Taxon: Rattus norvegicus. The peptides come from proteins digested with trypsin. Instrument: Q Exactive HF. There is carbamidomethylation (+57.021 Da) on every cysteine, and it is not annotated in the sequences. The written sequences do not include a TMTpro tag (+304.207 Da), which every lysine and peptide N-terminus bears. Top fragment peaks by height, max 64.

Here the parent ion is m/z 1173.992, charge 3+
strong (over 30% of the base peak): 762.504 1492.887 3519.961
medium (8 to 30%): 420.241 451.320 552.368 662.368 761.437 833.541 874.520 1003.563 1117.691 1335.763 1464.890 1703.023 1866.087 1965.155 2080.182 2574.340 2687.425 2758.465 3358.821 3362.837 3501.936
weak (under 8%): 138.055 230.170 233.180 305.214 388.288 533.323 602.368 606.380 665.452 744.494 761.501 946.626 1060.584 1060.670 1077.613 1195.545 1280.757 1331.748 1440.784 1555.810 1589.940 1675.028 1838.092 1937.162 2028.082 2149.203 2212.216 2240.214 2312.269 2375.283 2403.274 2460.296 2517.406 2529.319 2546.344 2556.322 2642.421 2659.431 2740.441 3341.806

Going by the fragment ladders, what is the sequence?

The precursor is at m/z 1173.992, its charge is 3+, and its neutral mass is 3518.954 Da.

y ladder (C-terminus first), start = water + proton (19.018):
y1 451.320: +432.302 = K(+304.21)
y2 552.368: +101.048 = T
y3 665.452: +113.084 = L/I
y4 762.504: +97.052 = P
y5 833.541: +71.037 = A
y6 946.626: +113.085 = L/I
y7 1060.670: +114.044 = N
y8 1117.691: +57.021 = G
y9 1280.757: +163.066 = Y
y10 1440.784: +160.027 = C(+57.02)
y11 1555.810: +115.026 = D
y? 2028.082: +472.272 = residues left unassigned
y? 2517.406: +489.324 = possibly G + K(+304.21) (order not shown)
Remaining mass between the last y ion and MH+: 1002.56 = residues left unassigned

With a proton (1.007) as the starting point, the b ladder from the N-terminus reads:
b1 420.241: +419.234 = D with the terminal +304.21
b2 533.323: +113.082 = L/I
b3 662.368: +129.045 = E
b4 761.437: +99.069 = V
b5 874.520: +113.083 = L/I
b6 1003.563: +129.043 = E
b7 1060.584: +57.021 = G
b8 1492.887: +432.303 = K(+304.21)
b9 1589.940: +97.053 = P
b10 1703.023: +113.083 = L/I
b11 1866.087: +163.064 = Y
b12 1965.155: +99.068 = V
b13 2080.182: +115.027 = D
b14 2240.214: +160.032 = C(+57.02)
b15 2403.274: +163.060 = Y
b16 2460.296: +57.022 = G
b17 2574.340: +114.044 = N
b18 2687.425: +113.085 = L/I
b19 2758.465: +71.040 = A

The matched peptide is DIEVLEGKPIYVDCYGNLAPLTK, calculated mass 3518.952 Da. Note that the steps do not separate L from I.

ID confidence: very high, 99%
Peak identities: cleaved tag 305.214, b1+ 420.241, y1+ 451.320, b2+ 533.323, y2+ 552.368, b3+ 662.368, y3+ 665.452, y4-H2O+ 744.494, b4+ 761.437, y4+ 762.504, y5+ 833.541, b5+ 874.520, y6+ 946.626, b6+ 1003.563, b7+ 1060.584, y7+ 1060.670, y8+ 1117.691, y9+ 1280.757, y10+ 1440.784, a8+ 1464.890, b8+ 1492.887, y11+ 1555.810, b9+ 1589.940, a10+ 1675.028, b10+ 1703.023, a11+ 1838.092, b11+ 1866.087, a12+ 1937.162, b12+ 1965.155, y15+ 2028.082, b13+ 2080.182, a14+ 2212.216, b14+ 2240.214, a15+ 2375.283, b15+ 2403.274, b16+ 2460.296, y17+ 2517.406, a17+ 2546.344, b17-H2O+ 2556.322, b17+ 2574.340, a18+ 2659.431, b18+ 2687.425, b19-H2O+ 2740.441, b19+ 2758.465, p+ 3519.961